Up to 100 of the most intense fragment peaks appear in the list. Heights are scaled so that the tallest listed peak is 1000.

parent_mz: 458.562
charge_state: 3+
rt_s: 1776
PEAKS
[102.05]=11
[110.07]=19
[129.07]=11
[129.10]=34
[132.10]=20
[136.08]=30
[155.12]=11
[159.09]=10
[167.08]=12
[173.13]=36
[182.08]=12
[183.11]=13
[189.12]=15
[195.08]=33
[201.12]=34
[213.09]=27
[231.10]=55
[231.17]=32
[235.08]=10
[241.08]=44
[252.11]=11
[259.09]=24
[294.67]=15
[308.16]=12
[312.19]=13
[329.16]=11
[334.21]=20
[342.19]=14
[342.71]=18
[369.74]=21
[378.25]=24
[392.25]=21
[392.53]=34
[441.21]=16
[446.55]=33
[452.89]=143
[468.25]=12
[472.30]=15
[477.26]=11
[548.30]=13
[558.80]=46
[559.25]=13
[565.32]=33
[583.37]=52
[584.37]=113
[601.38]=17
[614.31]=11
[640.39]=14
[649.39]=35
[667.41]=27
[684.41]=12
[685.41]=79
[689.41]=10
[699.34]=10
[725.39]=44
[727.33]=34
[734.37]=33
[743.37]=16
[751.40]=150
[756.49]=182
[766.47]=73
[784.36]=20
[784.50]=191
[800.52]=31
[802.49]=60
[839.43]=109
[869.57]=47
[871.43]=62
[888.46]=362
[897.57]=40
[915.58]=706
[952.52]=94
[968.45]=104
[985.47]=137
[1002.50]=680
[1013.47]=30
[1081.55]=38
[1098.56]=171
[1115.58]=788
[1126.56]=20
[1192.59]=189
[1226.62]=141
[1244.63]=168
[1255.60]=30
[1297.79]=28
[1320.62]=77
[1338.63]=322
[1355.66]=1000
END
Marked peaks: 182.08 y1, 565.32 y4, 751.40 y5, 888.46 y6, 1002.50 y7, 1115.58 y8, 1244.63 y9, 259.09 b2, 1192.59 b9, 548.30 y4-NH3, 734.37 y5-NH3, 871.43 y6-NH3, 985.47 y7-NH3, 1098.56 y8-NH3, 1226.62 y9-H2O, 241.08 b2-H2O, 102.05 a1, 231.10 a2, 252.11 int(NH), 110.07 imm(H), 136.08 imm(Y), 159.09 imm(W)
Assignment: EELNHWARRY
Est. probability: 99%
Modified residues: none
Monoisotopic mass: 1372.6636 Da
Matched intensity: 41%
Neutral mass: 1372.664 Da
Order not fixed by the main ion series: A7-R9

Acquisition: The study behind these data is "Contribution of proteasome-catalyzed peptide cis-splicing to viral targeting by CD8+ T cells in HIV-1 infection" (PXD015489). Biological source: Homo sapiens. No digest: the peptides were measured without adding a protease. Source instrument: Orbitrap Fusion Lumos.